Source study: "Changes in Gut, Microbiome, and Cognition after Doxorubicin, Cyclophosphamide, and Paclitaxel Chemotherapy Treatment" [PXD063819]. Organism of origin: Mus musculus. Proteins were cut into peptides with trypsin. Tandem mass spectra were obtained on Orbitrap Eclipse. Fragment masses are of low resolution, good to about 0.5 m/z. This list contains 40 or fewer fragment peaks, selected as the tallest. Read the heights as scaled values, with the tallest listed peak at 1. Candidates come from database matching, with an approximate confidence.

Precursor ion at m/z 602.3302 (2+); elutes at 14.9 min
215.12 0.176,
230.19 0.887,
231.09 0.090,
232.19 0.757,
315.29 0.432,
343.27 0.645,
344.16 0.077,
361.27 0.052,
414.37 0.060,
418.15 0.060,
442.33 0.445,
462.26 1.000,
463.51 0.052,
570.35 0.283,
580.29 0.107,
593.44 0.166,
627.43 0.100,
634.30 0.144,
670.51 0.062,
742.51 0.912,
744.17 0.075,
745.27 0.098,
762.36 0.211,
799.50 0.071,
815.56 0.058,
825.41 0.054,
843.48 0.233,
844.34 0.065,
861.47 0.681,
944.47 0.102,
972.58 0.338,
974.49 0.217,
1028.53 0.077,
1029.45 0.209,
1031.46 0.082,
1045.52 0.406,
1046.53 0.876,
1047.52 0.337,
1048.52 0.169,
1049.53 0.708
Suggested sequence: [+229.1629]-IVQGDTEGR
Reliability: 99%
Elemental formula: C47[13C]4H87N14[15N]O18
Calculated monoisotopic mass: 1202.6458 Da
Bonds covered: 8 of 8
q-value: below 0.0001
Organism: Mus musculus
Measured neutral mass: 1202.646 Da
Fragment assignments: 215.12 y2-NH3+; 232.19 y2+; 315.29 a1+; 343.27 b1+; 361.27 y3+; 414.37 a2+; 442.33 b2+; 462.26 y4+; 570.35 b3+; 593.44 parent-H2O++; 627.43 b4+; 634.30 y6+; 742.51 b5+; 745.27 y7-NH3+; 762.36 y7+; 815.56 a6+; 825.41 b6-H2O+; 843.48 b6+; 861.47 y8+; 972.58 b7+; 1029.45 b8+